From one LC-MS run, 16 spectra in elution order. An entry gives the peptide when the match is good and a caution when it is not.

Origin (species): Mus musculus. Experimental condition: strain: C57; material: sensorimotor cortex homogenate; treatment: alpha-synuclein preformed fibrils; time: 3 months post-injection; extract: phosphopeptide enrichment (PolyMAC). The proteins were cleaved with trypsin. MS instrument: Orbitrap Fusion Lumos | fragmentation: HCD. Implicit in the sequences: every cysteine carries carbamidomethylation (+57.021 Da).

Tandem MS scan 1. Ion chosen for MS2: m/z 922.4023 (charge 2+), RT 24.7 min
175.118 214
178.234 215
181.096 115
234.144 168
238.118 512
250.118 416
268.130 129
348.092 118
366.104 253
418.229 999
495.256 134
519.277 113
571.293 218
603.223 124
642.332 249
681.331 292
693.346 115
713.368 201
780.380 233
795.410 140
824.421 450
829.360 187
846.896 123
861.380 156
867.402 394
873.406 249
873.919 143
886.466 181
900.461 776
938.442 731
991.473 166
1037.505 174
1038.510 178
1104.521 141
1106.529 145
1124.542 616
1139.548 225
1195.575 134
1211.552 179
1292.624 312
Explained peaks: 234.14 is y2+ | 418.23 is y4+ | 519.28 is y5+ | 693.35 is y7+ | 780.38 is y8+ | 867.40 is y9+ | 938.44 is y10+ | 1037.51 is y11+ | 1124.54 is y12+ | 1195.58 is y13+ | 1292.62 is y14+ | 829.36 is y17++ | 1106.53 is y12-H2O+ | 681.33 is y15-H3PO4++ | 873.41 is precursor-H3PO4++ | 348.09 is internal-PTS(ph)-H2O | 366.10 is internal-PTS(ph) | 1038.51 is y11+ 13C
Best match: DAPTS(ph)PASVASSSSTPSSK
Estimated confidence: 95%
Could also be: none found
Mods: phosphorylation on S5
Elemental formula: C71H119N20O35P
Calculated mass: 1842.7884 Da
Source protein: Transducin-like enhancer protein 3 (Tle3, Q08122)

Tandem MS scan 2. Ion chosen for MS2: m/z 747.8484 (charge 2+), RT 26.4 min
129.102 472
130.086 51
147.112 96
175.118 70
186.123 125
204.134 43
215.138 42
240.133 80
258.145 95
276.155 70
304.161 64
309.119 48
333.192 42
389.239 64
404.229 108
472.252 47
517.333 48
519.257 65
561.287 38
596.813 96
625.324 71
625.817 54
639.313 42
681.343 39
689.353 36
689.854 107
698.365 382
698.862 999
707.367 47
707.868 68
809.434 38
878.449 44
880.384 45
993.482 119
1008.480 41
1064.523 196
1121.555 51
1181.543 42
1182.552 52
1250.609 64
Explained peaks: 147.11 is y1+ | 276.16 is y2+ | 389.24 is y3+ | 517.33 is y4+ | 809.43 is y6+ | 333.19 is b3+ | 404.23 is b4+ | 519.26 is b5+ | 129.10 is y1-H2O+ | 130.09 is y1-NH3+ | 258.15 is y2-H2O+ | 993.48 is y8-H3PO4+ | 1064.52 is y9-H3PO4+ | 596.81 is y10-H3PO4++ | 625.32 is y11-H3PO4++ | 880.38 is b8-H3PO4+ | 1008.48 is b9-H3PO4+ | 1121.56 is b10-H3PO4+ | 561.29 is b10-H3PO4++ | 1250.61 is b11-H3PO4+ | 698.86 is precursor-H3PO4++ | 186.12 is internal-GK
Best match: FGKADS(ph)YEKLEK
Estimated confidence: 99%
Could also be: none found
Mods: phosphorylation on S6
Elemental formula: C64H100N15O24P
Calculated mass: 1493.6803 Da
Source protein: Cyclin-dependent kinase 14 (Cdk14, O35495)

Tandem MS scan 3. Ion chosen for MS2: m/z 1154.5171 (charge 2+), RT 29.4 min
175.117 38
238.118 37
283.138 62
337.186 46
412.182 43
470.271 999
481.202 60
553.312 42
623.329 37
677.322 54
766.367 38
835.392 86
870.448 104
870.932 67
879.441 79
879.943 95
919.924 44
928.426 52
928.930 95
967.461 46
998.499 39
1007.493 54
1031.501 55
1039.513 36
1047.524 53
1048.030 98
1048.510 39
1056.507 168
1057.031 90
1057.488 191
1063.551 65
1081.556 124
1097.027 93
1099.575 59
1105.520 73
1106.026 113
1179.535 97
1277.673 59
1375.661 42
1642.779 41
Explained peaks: 175.12 is y1+ | 470.27 is y4+ | 967.46 is y8+ | 1179.54 is y10+ | 1375.66 is y12+ | 766.37 is b8+ | 553.31 is y5-H3PO4+ | 1081.56 is y10-H3PO4+ | 1277.67 is y12-H3PO4+ | 928.43 is y17-H3PO4++ | 337.19 is b4-H2O+ | 835.39 is b9-H3PO4+ | 1031.50 is b11-H3PO4+ | 1105.52 is precursor-H3PO4++ | 283.14 is internal-PGQ | 412.18 is internal-PGQE | 928.93 is y17-H3PO4++ 13C | 1106.03 is precursor-H3PO4++ 13C
Best match: VPSAPGQES(ph)PVPDTKST(ph)PPTR
Estimated confidence: 80%
Could also be: none found

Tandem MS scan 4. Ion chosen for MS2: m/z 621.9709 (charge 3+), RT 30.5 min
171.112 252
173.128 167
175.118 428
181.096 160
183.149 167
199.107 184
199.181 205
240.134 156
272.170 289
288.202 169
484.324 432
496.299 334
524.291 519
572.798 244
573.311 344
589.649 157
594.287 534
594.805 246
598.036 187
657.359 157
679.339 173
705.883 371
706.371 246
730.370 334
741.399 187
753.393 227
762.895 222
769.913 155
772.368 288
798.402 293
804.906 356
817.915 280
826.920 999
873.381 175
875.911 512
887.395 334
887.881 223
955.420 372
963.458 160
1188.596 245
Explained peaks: 175.12 is y1+ | 288.20 is y2+ | 484.32 is y4+ | 875.91 is y16++ | 171.11 is b2+ | 762.90 is y14-H3PO4++ | 798.40 is y15-H3PO4++ | 826.92 is y16-H3PO4++
Best match: IGASSERDAPQTS(ph)PVLR
Estimated confidence: 75%
Could also be: IGASSERDAPQT(ph)SPVLR, probability 5%
The doubt is over which residue is modified.

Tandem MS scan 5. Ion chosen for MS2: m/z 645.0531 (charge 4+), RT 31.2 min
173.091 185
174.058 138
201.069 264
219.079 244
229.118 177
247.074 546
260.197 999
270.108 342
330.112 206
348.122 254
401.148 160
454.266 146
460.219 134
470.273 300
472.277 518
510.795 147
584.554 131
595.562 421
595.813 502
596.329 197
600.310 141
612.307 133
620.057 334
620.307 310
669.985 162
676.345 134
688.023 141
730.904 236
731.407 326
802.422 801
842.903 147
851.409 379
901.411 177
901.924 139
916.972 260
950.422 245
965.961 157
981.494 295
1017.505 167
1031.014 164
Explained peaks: 260.20 is y2+ | 472.28 is y4+ | 510.80 is y9++ | 851.41 is y14++ | 965.96 is y16++ | 247.07 is b2+ | 348.12 is b3+ | 454.27 is y4-H2O+ | 802.42 is y14-H3PO4++ | 842.90 is y14-NH3++ | 916.97 is y16-H3PO4++ | 981.49 is y17-H3PO4++ | 330.11 is b3-H2O+ | 401.15 is b4-H2O+ | 219.08 is a2+ | 173.09 is internal-TA | 229.12 is internal-VE
Best match: MDTAVETQPTCRS(ph)PSHKVPDLK
Estimated confidence: 75%
Could also be: MDTAVETQPT(ph)CRSPSHKVPDLK, probability 10%; MDTAVETQPTCRSPS(ph)HKVPDLK, probability 5%
The doubt is over which residue is modified.
Source protein: Neuronal acetylcholine receptor subunit alpha-4 (Chrna4, O70174)

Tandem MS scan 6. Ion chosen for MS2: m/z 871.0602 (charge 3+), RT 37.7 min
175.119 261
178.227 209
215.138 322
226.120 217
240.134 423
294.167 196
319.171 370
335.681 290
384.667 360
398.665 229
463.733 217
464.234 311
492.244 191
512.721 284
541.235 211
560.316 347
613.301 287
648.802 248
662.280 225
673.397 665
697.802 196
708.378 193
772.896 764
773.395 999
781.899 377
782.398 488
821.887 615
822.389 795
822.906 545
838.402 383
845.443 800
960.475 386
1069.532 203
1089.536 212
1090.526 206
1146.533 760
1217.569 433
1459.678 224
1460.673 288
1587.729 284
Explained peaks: 175.12 is y1+ | 560.32 is y6+ | 673.40 is y7+ | 845.44 is y9+ | 960.48 is y10+ | 1146.53 is y12+ | 1217.57 is y13+ | 1459.68 is y17+ | 1587.73 is y19+ | 294.17 is b2+ | 398.67 is b6++ | 512.72 is b8++ | 541.24 is b9++ | 662.28 is b13++ | 697.80 is b14++ | 464.23 is b4-H3PO4+ | 463.73 is b8-H3PO4++ | 492.24 is b9-H3PO4++ | 613.30 is b13-H3PO4++ | 648.80 is b14-H3PO4++ | 838.40 is precursor-H3PO4+++ | 1460.67 is y17+ 13C
Best match: HRST(ph)PHLDGAGGGAAGEDGDLGLGSAR
Estimated confidence: 60%
Could also be: HRS(ph)TPHLDGAGGGAAGEDGDLGLGSAR, probability 35%
The doubt is over which residue is modified.
Source protein: Leucine-rich repeat and fibronectin type III domain-containing protein 1 (Lrfn1, Q2WF71)

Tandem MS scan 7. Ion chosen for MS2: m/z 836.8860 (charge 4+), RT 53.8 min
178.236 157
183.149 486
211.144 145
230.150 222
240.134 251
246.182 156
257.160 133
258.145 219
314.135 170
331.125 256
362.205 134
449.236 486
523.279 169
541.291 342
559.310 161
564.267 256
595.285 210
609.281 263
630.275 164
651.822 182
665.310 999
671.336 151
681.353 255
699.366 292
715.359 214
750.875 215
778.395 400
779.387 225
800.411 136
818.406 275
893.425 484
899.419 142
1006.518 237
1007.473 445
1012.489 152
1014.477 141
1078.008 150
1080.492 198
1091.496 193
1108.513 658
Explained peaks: 362.21 is y3+ | 449.24 is y4+ | 564.27 is y5+ | 665.31 is y6+ | 778.40 is y7+ | 893.43 is y8+ | 1007.47 is y9+ | 1108.51 is y10+ | 559.31 is b5+ | 257.16 is y2-H2O+ | 258.15 is y2-NH3+ | 1091.50 is y10-NH3+ | 314.14 is b3-H2O+ | 699.37 is b7-H3PO4+ | 1012.49 is b10-H3PO4+ | 183.15 is internal-LP-CO | 211.14 is internal-LP | 230.15 is internal-TK | 331.13 is internal-TND
Best match: ETTKVGT(ph)PTDIHS(ph)EKELPITNDITDSSQK
Estimated confidence: 60%
Could also be: ETTKVGTPT(ph)DIHS(ph)EKELPITNDITDSSQK, probability 10%; ETTKVGT(ph)PT(ph)DIHSEKELPITNDITDSSQK, probability 10%
The doubt is over which residue is modified.

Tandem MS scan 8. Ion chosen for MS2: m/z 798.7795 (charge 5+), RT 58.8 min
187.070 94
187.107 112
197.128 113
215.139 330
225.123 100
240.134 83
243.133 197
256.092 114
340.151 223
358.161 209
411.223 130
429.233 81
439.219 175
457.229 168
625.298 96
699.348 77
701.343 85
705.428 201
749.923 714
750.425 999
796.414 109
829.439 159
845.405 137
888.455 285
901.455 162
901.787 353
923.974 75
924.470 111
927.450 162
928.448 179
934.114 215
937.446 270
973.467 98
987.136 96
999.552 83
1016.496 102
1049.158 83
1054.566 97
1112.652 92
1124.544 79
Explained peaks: 829.44 is y7+ | 845.41 is y15++ | 937.45 is y17++ | 625.30 is y17+++ | 934.11 is y27+++ | 243.13 is b2+ | 358.16 is b3+ | 457.23 is b4+ | 699.35 is b6+ | 796.41 is y15-H3PO4++ | 888.46 is y17-H3PO4++ | 928.45 is y17-H2O++ | 923.97 is y18-H3PO4++ | 1124.54 is y22-H3PO4++ | 225.12 is b2-H2O+ | 340.15 is b3-H2O+ | 439.22 is b4-H2O+ | 215.14 is a2+ | 429.23 is a4+ | 187.07 is internal-GE | 240.13 is internal-APA | 924.47 is y18-H3PO4++ 13C
Best match: EIDVLEFGESAPAASKENSAAPSPGRPQSAS(ph)PAKEEQK
Estimated confidence: 75%
Could also be: EIDVLEFGESAPAASKENSAAPSPGRPQS(ph)ASPAKEEQK, probability 15%
The doubt is over which residue is modified.
Source protein: Paralemmin-1 (Palm, Q9Z0P4)

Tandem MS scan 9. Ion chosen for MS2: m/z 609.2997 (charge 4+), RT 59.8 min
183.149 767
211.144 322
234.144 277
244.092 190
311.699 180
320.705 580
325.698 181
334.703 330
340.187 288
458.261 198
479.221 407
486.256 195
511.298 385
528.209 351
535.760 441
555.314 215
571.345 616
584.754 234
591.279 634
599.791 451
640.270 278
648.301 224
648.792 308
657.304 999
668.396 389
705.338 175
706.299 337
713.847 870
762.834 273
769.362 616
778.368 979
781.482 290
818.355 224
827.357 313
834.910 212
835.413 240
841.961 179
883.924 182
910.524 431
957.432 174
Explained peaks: 234.14 is y2+ | 528.21 is y9++ | 584.75 is y10++ | 706.30 is y12++ | 762.83 is y13++ | 827.36 is y14++ | 458.26 is b4+ | 571.35 is b5+ | 668.40 is b6+ | 334.70 is b6++ | 781.48 is b7+ | 910.52 is b8+ | 957.43 is y9-H3PO4+ | 479.22 is y9-H3PO4++ | 535.76 is y10-H3PO4++ | 599.79 is y11-H3PO4++ | 640.27 is y11-NH3++ | 657.30 is y12-H3PO4++ | 713.85 is y13-H3PO4++ | 778.37 is y14-H3PO4++ | 818.36 is y14-H2O++ | 834.91 is y15-H3PO4++ | 325.70 is b6-H2O++ | 183.15 is internal-LP-CO | 211.14 is internal-LP | 244.09 is internal-DQ | 340.19 is internal-PIE | 835.41 is y15-H3PO4++ 13C
Best match: IKESLPIELDQLSGRGS(ph)CHSK
Estimated confidence: 55%
Could also be: IKESLPIELDQLS(ph)GRGSCHSK, probability 35%; IKESLPIELDQLSGRGSCHS(ph)K, probability 10%
The doubt is over which residue is modified.
Source protein: Oxidation resistance protein 1 (Oxr1, Q4KMM3)

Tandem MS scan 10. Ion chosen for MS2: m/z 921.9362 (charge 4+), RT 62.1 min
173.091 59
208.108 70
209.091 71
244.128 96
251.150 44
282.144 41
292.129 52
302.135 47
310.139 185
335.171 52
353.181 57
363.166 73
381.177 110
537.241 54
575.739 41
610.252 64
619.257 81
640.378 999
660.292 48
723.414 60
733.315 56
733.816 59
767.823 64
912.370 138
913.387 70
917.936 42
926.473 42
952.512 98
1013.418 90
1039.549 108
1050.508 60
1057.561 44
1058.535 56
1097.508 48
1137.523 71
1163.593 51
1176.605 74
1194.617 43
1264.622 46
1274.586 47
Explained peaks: 640.38 is y6+ | 1050.51 is y10+ | 1137.52 is y11+ | 1274.59 is y12+ | 723.41 is y7-H3PO4+ | 952.51 is y10-H3PO4+ | 1039.55 is y11-H3PO4+ | 1176.61 is y12-H3PO4+ | 208.11 is b2-H2O+ | 209.09 is b2-NH3+ | 310.14 is b3-NH3+ | 381.18 is b4-NH3+ | 912.37 is b10-H2O+ | 1013.42 is b11-H2O+ | 575.74 is b12-H2O++ | 619.26 is b13-H2O++ | 733.32 is b15-H2O++ | 733.82 is b15-NH3++ | 1097.51 is b22-NH3++ | 173.09 is internal-TA | 251.15 is internal-LH | 302.14 is internal-TAE
Best match: QPTAEGSGSDTHSVESLTAQNLSLHSGTAT(ph)PPLTGR
Estimated confidence: 40%
Could also be: QPTAEGS(ph)GSDTHSVESLTAQNLSLHSGTATPPLTGR, probability 5%; QPTAEGSGS(ph)DTHSVESLTAQNLSLHSGTATPPLTGR, probability 5%
The doubt is over which residue is modified.

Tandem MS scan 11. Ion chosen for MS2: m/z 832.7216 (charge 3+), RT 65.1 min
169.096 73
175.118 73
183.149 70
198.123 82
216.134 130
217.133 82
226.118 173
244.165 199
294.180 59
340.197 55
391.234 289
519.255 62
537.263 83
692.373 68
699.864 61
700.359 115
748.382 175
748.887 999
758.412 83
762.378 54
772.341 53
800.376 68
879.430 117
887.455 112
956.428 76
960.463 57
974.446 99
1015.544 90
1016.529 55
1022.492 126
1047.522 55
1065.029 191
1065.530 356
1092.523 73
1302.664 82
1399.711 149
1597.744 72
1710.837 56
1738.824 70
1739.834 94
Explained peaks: 175.12 is y1+ | 758.41 is y6+ | 887.46 is y7+ | 1015.54 is y8+ | 879.43 is y14++ | 216.13 is b2+ | 1739.83 is y14-H2O+ | 198.12 is b2-H2O+
Best match: SKSAPTS(ph)PCDQELKELENNIR
Estimated confidence: 50%
Could also be: SKS(ph)APTSPCDQELKELENNIR, probability 20%; SKSAPT(ph)SPCDQELKELENNIR, probability 10%; S(ph)KSAPTSPCDQELKELENNIR, probability 5%
The doubt is over which residue is modified.
Source protein: Protein kinase C epsilon type (Prkce, P16054)

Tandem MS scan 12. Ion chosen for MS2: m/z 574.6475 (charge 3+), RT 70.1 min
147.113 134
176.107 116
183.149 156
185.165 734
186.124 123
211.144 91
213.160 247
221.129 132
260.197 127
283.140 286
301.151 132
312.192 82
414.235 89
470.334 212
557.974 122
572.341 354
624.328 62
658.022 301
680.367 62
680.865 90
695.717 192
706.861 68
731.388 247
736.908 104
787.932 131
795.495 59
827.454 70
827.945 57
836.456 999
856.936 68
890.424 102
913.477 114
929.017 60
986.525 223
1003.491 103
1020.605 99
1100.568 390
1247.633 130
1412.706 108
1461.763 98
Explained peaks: 147.11 is y1+ | 260.20 is y2+ | 470.33 is y4+ | 795.50 is y7+ | 1020.61 is y9+ | 680.37 is y12++ | 736.91 is y13++ | 221.13 is a2+ | 680.87 is y12++ 13C
Best match: FTISDHPQPIDPLLK with an M+1 precursor
Estimated confidence: 90%
Could also be: none found
Mods: none
Elemental formula: C80H125N19O23
Calculated mass: 1719.9196 Da

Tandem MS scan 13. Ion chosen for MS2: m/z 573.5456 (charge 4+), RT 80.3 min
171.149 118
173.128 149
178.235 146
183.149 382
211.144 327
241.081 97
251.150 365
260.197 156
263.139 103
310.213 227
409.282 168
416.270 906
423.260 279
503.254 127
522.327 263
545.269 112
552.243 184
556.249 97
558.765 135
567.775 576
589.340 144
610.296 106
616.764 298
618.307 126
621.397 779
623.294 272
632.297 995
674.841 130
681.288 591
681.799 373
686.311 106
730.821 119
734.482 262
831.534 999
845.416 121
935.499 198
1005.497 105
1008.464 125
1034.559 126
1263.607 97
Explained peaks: 260.20 is y2+ | 423.26 is y3+ | 522.33 is y4+ | 621.40 is y5+ | 734.48 is y6+ | 831.53 is y7+ | 416.27 is y7++ | 251.15 is b2+ | 552.24 is b9++ | 616.76 is b10++ | 681.29 is b11++ | 730.82 is b12++ | 589.34 is b5-H2O+ | 1005.50 is b9-H3PO4+ | 503.25 is b9-H3PO4++ | 567.78 is b10-H3PO4++ | 632.30 is b11-H3PO4++ | 183.15 is internal-PL-CO | 211.14 is internal-PL | 263.14 is internal-VY | 310.21 is internal-VPL | 409.28 is internal-VPLV
Best match: HLEKVAS(ph)EEEEVPLVVYLK
Estimated confidence: 99%
Could also be: none found
Mods: phosphorylation on S7
Elemental formula: C101H164N23O35P
Calculated mass: 2290.1498 Da
Source protein: Synaptopodin (Synpo, Q8CC35)

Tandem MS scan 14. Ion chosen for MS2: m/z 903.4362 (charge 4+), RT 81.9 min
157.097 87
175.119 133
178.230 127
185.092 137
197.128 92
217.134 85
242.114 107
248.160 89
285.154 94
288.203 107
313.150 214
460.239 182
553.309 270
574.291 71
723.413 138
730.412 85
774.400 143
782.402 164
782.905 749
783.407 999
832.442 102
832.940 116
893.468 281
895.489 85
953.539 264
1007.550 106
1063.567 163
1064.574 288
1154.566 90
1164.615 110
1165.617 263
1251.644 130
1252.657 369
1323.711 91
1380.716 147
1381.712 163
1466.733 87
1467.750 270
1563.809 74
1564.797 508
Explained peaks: 248.16 is y2+ | 460.24 is y4+ | 1154.57 is y11+ | 832.94 is y16++ | 185.09 is b2+ | 574.29 is b5+ | 774.40 is b7+ | 157.10 is a2+
Best match: SPFEIISPPAS(ph)PPEMTGQRVPSAPGQESPVPDTK
Estimated confidence: 45%
Could also be: none found

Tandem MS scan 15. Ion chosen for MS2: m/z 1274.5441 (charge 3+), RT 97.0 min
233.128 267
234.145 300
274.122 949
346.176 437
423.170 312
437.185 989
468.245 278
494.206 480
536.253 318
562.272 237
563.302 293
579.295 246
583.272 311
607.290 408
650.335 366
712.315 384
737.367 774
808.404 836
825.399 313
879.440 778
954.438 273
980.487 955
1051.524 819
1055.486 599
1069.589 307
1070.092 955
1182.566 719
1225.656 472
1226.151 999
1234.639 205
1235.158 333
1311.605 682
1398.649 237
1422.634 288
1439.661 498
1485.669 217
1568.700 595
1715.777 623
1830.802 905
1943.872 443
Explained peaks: 234.15 is y2+ | 468.25 is y4+ | 583.27 is y5+ | 712.32 is y6+ | 825.40 is y7+ | 954.44 is y8+ | 1055.49 is y9+
Best match: GLPYGGSCGGGIDGGGSSVTTSGEFS(ph)NDITELEDSFSK
Estimated confidence: 25%
Could also be: GLPY(ph)GGSCGGGIDGGGSSVTTSGEFSNDITELEDSFSK, probability 25%
The doubt is over which residue is modified.

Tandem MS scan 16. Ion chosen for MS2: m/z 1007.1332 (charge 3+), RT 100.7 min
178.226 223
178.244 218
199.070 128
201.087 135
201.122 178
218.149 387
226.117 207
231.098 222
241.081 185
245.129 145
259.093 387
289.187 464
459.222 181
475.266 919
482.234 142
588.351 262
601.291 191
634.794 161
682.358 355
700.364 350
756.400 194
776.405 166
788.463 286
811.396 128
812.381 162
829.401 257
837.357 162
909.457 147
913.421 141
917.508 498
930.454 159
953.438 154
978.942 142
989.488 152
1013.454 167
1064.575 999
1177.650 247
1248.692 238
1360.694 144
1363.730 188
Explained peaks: 218.15 is y2+ | 289.19 is y3+ | 475.27 is y4+ | 588.35 is y5+ | 788.46 is y7+ | 917.51 is y8+ | 1064.58 is y9+ | 1177.65 is y10+ | 1248.69 is y11+ | 601.29 is b7+ | 700.36 is b8+ | 829.40 is b9+ | 930.45 is b10+ | 201.12 is y2-NH3+ | 1360.69 is y12-NH3+ | 482.23 is b6-H2O+ | 682.36 is b8-H2O+ | 811.40 is b9-H2O+ | 812.38 is b9-NH3+ | 913.42 is b10-NH3+ | 201.09 is internal-EA | 231.10 is internal-ET | 241.08 is internal-EE-H2O | 259.09 is internal-EE
Best match: VGAGSQTVETGS(ph)ETEEEAIFESLIWAAK
Estimated confidence: 45%
Could also be: VGAGSQTVETGSET(ph)EEEAIFESLIWAAK, probability 45%
The doubt is over which residue is modified.
Source protein: G-protein coupled receptor-associated sorting protein 1 (Gprasp1, Q5U4C1)